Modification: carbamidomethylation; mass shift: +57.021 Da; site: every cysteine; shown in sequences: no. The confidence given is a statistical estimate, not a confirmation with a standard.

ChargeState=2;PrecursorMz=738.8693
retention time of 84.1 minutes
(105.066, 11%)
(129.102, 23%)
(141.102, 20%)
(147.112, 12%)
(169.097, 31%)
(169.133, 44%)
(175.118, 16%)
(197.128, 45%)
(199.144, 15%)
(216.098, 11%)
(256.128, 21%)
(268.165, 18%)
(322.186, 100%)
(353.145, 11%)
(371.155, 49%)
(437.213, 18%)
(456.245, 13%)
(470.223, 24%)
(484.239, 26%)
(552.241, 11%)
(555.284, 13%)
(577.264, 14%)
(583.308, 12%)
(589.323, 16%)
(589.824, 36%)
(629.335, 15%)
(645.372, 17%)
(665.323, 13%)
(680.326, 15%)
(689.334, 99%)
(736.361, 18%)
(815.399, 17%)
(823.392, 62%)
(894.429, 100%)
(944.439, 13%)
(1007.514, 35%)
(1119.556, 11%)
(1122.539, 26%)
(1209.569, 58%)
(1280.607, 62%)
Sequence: VPASDIASAIDDFR [0.99]
Modifications: none | Molecular formula: C64H101N17O23 | Calculated mass: 1475.7256 Da | Mass error: -1.1 ppm | Intensity explained: 79% | Protein: RCK N-terminal domain-containing protein (MARPO_0055s0072, A0A2R6WVD4) | Taxon: Marchantia polymorpha | Precursor neutral mass: 1475.724 Da | Residues the ladder does not order: none
Peaks accounted for: 894.429 y8, 322.186 y2, 689.334 y13^2, 823.392 y7, 1280.607 y12, 1209.569 y11, 371.155 int PASD, 197.128 b2, 169.133 a2, 1007.514 y9, 169.097 int PA, 484.239 int PASDI, 1122.539 y10, 470.223 b5, 256.128 int PAS, 141.102 int PA-CO, 736.361 y6, 437.213 y3, 268.165 b3, 175.118 y1, 680.326 y13-H2O^2, 665.323 y5, 583.308 b6, 552.241 y4

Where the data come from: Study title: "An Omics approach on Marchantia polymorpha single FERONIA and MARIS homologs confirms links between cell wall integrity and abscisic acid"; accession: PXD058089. Sample source (organism): Marchantia polymorpha. Experimental condition: run type: fraction series; material: thallus with rhizoids; pooled conditions: Tak-1, Tak-2, Mpfer-1, Mpmri-1; extract: strong cation exchange fractionation; fraction: SCX fraction 7. Digestion was done with trypsin. Peptides were fragmented with HCD and the spectra were recorded on Q Exactive Plus.